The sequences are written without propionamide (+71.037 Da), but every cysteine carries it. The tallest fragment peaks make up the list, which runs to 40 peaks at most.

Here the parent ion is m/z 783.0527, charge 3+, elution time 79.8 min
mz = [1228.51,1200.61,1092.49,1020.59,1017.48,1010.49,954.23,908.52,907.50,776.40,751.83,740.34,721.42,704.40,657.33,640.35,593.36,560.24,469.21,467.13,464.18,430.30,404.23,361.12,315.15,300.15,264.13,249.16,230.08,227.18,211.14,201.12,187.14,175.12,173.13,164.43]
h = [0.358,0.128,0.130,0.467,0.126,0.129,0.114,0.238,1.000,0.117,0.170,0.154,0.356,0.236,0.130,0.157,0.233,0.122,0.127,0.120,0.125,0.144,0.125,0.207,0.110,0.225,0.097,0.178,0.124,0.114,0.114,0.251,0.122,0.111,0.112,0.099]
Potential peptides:
#1 YLNDAYQCADVIWQYGLLK, probability 90%
Modified residues: only the fixed ones
Elemental formula: C109H159N25O31S
Error: +0.3 ppm
Share of listed intensity explained: 55%
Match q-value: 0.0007
Protein: Glutathione S-transferase LANCL1 (LANCL1, F1MVX2)
Protein positions: 298-316
Protein's organism: Bos taurus
Observed mass: 2346.136 Da
Identified fragments: 907.50 (y7), 1020.59 (y8), 1228.51 (b10), 721.42 (y6), 704.40 (y6-NH3), 593.36 (y5), 361.12 (int(CAD)), 249.16 (a2), 430.30 (y4), 464.18 (int(NDAY)), 230.08 (int(ND)), 560.24 (b5-NH3), 187.14 (y3²⁺), 315.15 (int(WQ))

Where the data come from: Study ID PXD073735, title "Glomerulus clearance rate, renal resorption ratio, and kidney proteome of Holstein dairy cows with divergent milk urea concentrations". Species sampled: Bos taurus. Conditions of this sample: strain: German Holstein; material: kidney cortex and medulla; medium: total mixed ration, 15% crude protein. Digestion of the proteins employed trypsin. The mass spectrometer was Q Exactive HF.